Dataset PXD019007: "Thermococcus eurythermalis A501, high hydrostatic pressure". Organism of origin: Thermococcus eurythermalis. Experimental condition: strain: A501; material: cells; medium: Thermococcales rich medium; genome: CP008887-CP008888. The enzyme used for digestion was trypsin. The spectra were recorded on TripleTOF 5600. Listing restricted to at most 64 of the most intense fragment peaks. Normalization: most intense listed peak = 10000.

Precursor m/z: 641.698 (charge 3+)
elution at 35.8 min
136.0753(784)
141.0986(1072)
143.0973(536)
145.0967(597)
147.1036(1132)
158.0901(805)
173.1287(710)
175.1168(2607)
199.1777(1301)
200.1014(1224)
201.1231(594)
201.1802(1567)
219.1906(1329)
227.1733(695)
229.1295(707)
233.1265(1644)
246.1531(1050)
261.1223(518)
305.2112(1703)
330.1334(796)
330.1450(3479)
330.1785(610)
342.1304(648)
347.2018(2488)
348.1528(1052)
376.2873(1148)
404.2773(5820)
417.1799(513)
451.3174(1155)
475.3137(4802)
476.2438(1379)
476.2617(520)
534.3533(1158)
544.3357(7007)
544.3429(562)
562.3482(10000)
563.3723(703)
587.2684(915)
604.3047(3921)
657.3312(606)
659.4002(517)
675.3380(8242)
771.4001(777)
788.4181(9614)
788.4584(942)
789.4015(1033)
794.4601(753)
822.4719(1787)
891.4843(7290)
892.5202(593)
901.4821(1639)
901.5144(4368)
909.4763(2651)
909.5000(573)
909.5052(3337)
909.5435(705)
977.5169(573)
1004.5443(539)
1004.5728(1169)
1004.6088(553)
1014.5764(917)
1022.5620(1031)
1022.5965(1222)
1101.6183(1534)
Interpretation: (+304.21)-VASPYSILLAQETAR - very strong, 99%
Elemental formula: C79[13C]7H143N22[15N]O26
Calculated monoisotopic mass: 1922.0780 Da
Cleavages seen: 14 of 14
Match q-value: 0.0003
Protein: Alcohol dehydrogenase (TEU_01930, A0A097QRU3)
Protein positions: 221-235
Protein's organism: Thermococcus eurythermalis
Interpreted peaks:
136.0753(784) imm Y
141.0986(1072) unassigned
143.0973(536) unassigned
145.0967(597) unassigned
147.1036(1132) unassigned
158.0901(805) y_1-NH3+
173.1287(710) internal SI-CO
175.1168(2607) y_1+
199.1777(1301) internal IL-CO
200.1014(1224) internal AQ
201.1231(594) internal SI
201.1802(1567) unassigned
219.1906(1329) unassigned
227.1733(695) internal IL
229.1295(707) y_2-NH3+
233.1265(1644) internal PY-CO
246.1531(1050) y_2+
261.1223(518) internal PY
305.2112(1703) whole tag
330.1334(796) unassigned
330.1450(3479) internal SPY-H2O
330.1785(610) y_3-NH3+
342.1304(648) unassigned
347.2018(2488) y_3+
348.1528(1052) internal SPY
376.2873(1148) a_1+
404.2773(5820) b_1+
417.1799(513) unassigned
451.3174(1155) unassigned
475.3137(4802) b_2+
476.2438(1379) y_4+
476.2617(520) unassigned
534.3533(1158) a_3+
544.3357(7007) unassigned
544.3429(562) b_3-H2O+
562.3482(10000) b_3+
563.3723(703) unassigned
587.2684(915) y_5-NH3+
604.3047(3921) y_5+
657.3312(606) y_6-H2O+
659.4002(517) b_4+
675.3380(8242) y_6+
771.4001(777) y_7-NH3+
788.4181(9614) y_7+
788.4584(942) unassigned
789.4015(1033) unassigned
794.4601(753) unassigned
822.4719(1787) b_5+
891.4843(7290) b_6-H2O+
892.5202(593) unassigned
901.4821(1639) unassigned
901.5144(4368) y_8+
909.4763(2651) unassigned
909.5000(573) b_6+
909.5052(3337) unassigned
909.5435(705) unassigned
977.5169(573) unassigned
1004.5443(539) unassigned
1004.5728(1169) b_7-H2O+
1004.6088(553) unassigned
1014.5764(917) y_9+
1022.5620(1031) unassigned
1022.5965(1222) b_7+
1101.6183(1534) y_10+